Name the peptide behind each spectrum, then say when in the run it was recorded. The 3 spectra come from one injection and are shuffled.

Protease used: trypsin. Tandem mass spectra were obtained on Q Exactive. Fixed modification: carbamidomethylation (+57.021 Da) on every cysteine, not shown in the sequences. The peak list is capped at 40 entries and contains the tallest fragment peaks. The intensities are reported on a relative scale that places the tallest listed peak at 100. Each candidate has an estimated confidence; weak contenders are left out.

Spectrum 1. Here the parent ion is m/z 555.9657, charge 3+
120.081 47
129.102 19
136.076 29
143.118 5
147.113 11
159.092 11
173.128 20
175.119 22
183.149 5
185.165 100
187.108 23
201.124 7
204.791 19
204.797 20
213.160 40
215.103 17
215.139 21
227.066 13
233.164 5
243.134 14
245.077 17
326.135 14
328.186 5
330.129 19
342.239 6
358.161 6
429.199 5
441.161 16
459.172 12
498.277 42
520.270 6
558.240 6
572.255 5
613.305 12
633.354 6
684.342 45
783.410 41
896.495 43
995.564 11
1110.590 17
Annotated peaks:
175.119,y1
185.165,a2
187.108,internal VS
213.160,b2
215.103,internal DV
215.139,internal LE-CO
227.066,internal ED-H2O
243.134,internal LE
245.077,internal ED
328.186,internal DVL
330.129,internal DVD
358.161,internal LED
429.199,internal DVDV
459.172,internal EDVD
498.277,y4
613.305,y5
684.342,y6
783.410,y7
896.495,y8
995.564,y9
1110.590,y10
Call: VLEDVDVLVADHVSR (99%)
Eluted at 71.3 min

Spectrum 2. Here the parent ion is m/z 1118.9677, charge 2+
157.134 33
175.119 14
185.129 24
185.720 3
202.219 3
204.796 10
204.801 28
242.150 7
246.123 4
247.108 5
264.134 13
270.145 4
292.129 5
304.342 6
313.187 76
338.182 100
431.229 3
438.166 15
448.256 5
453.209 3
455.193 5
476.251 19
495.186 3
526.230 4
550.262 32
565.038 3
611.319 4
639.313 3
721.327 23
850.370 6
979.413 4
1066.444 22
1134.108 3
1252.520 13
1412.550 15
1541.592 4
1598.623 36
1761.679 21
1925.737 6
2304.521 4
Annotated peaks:
157.134,a2
175.119,y1
185.129,b2
242.150,internal IQ
264.134,internal QY-CO
292.129,internal QY
313.187,b3
338.182,y2
448.256,a4
453.209,y3
455.193,internal QYY
476.251,b4
550.262,y4
611.319,a5
639.313,b5
721.327,y6
850.370,y7
979.413,y8
1066.444,y9
1252.520,y10
1412.550,y11
1541.592,y12
1598.623,y13
1761.679,y14
Call: AIQYYGECWSEEGNPDYR (99%)
Eluted at 66.2 min

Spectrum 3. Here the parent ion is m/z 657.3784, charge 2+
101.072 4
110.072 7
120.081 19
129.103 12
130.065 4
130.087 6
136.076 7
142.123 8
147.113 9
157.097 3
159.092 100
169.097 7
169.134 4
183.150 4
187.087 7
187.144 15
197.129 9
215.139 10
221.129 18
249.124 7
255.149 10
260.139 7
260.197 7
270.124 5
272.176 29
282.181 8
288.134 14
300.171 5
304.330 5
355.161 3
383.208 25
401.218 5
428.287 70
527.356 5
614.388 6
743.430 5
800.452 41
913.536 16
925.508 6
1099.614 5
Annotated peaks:
129.103,y1-H2O
130.087,y1-NH3
147.113,y1
159.092,Imm-W
169.097,internal PA
187.144,a2
197.129,b2-H2O
215.139,b2
260.139,internal TW-CO
260.197,y2
270.124,internal TW-H2O
272.176,internal WI-CO
282.181,internal PAL
288.134,internal TW
300.171,internal WI
383.208,b3-H2O
401.218,b3
428.287,y4
527.356,y5
614.388,y6
743.430,y7
800.452,y8
913.536,y9
1099.614,y10
Call: ITWIGESVPALK (99%)
Eluted at 80.3 min